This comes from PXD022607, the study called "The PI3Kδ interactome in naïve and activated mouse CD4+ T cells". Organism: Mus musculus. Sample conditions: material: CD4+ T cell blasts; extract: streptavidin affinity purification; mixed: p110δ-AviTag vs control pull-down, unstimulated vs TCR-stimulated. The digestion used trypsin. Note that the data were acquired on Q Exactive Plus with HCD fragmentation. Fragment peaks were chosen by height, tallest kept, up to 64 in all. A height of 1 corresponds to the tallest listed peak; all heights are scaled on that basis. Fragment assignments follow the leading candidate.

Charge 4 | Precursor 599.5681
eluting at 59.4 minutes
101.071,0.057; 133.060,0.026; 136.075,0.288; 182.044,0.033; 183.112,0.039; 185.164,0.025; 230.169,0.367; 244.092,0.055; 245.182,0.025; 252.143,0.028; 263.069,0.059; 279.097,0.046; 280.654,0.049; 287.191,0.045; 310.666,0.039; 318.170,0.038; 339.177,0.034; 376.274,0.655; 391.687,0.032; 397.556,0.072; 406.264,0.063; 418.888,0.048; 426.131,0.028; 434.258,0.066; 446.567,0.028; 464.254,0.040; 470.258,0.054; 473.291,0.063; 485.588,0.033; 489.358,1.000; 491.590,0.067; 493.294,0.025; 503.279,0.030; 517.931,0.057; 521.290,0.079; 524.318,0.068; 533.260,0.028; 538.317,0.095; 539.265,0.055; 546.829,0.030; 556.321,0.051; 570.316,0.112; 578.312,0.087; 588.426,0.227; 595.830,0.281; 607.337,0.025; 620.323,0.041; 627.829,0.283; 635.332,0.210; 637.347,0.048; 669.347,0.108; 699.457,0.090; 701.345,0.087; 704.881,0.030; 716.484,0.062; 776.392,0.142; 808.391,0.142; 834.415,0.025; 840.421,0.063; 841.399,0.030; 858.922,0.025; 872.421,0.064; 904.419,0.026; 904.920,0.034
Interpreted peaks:
ion	m/z
y1	376.274
y2	489.358
y2 2+	245.182
y3	588.426
y4	716.484
b1	287.191
b2	434.258
b3	521.290
b4	578.312
b5	635.332
b7 2+	570.316
b8 2+	627.829
b9 2+	701.345
b12 2+	904.419
y4-NH3	699.457
b3-H2O	503.279
a2	406.264
a3	493.294
a5	607.337
int DQ	244.092
int DM[Oxidation]	263.069
int YD	279.097
int DM[Oxidation]Y	426.131
int K[TMT6plex]D	473.291
int M[Oxidation]K[TMT6plex]D	620.323
imm(Q)	101.071
imm(Y)	136.075
cleaved tag	230.169
b12 2+ iso1	904.920
Candidates: {"[TMT6plex]-GFSGGM[Oxidation]K[TMT6plex]DM[Oxidation]YDQVLK[TMT6plex]": "confident"}
PTMs: a TMT 6/10/11-plex tag on the N-terminus, oxidation on M6, a TMT 6/10/11-plex tag on K7, oxidation on M9 and a TMT 6/10/11-plex tag on K15; Molecular formula: C97[13C]12H174N21[15N]3O31S2; Theoretical neutral mass: 2394.2532 Da; Mass error: -4.1 ppm; Matched intensity: 68%; Bonds covered: 12 of 14; Protein match: Acetyl-CoA carboxylase 1 (Acaca, Q5SWU9); Species: Mus musculus; Observed mass: 2394.243 Da; Residues whose order the peaks leave open: M6-K7, Y10-D11